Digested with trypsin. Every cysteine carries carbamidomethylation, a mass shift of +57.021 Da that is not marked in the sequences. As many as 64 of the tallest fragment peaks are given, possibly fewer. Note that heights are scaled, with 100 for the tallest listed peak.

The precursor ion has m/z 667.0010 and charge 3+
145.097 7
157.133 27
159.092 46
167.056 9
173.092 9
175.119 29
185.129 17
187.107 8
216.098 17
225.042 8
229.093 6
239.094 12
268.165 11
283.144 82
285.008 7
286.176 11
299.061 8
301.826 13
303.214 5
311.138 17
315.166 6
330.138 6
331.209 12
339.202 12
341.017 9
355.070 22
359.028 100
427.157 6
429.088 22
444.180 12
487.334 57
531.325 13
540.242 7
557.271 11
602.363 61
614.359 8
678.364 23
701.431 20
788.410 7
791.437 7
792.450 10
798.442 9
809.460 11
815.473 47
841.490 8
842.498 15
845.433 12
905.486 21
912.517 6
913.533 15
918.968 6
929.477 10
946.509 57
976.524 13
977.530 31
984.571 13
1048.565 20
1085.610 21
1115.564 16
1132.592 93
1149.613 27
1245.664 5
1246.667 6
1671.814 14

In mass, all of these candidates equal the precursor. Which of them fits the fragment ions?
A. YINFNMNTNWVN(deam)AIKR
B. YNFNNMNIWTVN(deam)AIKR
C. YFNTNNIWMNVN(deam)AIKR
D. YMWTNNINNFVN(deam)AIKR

Final answer: C, YFNTNNIWMNVN(deam)AIKR.

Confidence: very high
Identified fragments:
y1	175.119
y2	303.214
y4	487.334
y5	602.363
y6	701.431
y7	815.473
y8	946.509
y9	1132.592
b2	311.138
y7-NH3	798.442
y9-NH3	1115.564
y14-NH3	1671.814
a2	283.144
AI-CO internal	157.133
AI internal	185.129
NT internal	216.098
NN internal	229.093
NTN internal	330.138
NTNN internal	444.180
immonium W	159.092